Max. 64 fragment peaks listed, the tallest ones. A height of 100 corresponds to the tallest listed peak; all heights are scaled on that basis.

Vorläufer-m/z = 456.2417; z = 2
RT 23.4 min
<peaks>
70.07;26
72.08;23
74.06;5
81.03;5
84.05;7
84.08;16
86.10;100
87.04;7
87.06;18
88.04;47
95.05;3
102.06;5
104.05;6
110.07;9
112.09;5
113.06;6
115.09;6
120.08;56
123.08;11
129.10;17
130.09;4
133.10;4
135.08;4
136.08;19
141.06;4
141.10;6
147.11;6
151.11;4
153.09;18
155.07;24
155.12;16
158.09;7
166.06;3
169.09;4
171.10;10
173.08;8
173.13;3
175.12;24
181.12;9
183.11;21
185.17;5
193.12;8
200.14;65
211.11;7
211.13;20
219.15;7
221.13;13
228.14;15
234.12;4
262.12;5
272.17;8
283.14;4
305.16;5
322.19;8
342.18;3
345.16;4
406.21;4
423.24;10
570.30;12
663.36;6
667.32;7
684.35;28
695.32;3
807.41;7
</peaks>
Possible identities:
1. NLNFTFR	99%
Modified residues: none
Molecular formula: C42H62N12O11
Matched intensity: 46%
Bonds covered: 5 of 6
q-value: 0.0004
Source protein: Tll0287-like domain-containing protein (NITMOv2_1038, A0A0K2G9E0)
Location: 101-107
Species: Nitrospira moscoviensis
Identified fragments:
74.06: immonium T
86.10: immonium L/I
87.06: a1
112.09: immonium R-NH3
120.08: immonium F
158.09: y1-NH3
175.12: y1
200.14: a2
211.11: b2-NH3
228.14: b2
234.12: internal NF-CO
262.12: internal NF
305.16: y2-NH3
322.19: y2
342.18: b3
406.21: y3-NH3
423.24: y3
570.30: y4
667.32: y5-NH3
684.35: y5

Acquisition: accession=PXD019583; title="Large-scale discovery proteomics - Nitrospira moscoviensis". The origin of the sample is Nitrospira moscoviensis. The sample: strain: M-1; genome: NZ_CP011801.1; material: cells; medium: NOB mineral salts medium with nitrite; setting: membrane bioreactor, steady state; extract: membrane protein fraction (DDM solubilised). Enzyme used for proteolysis: trypsin. Measurements were performed with Q Exactive as the instrument.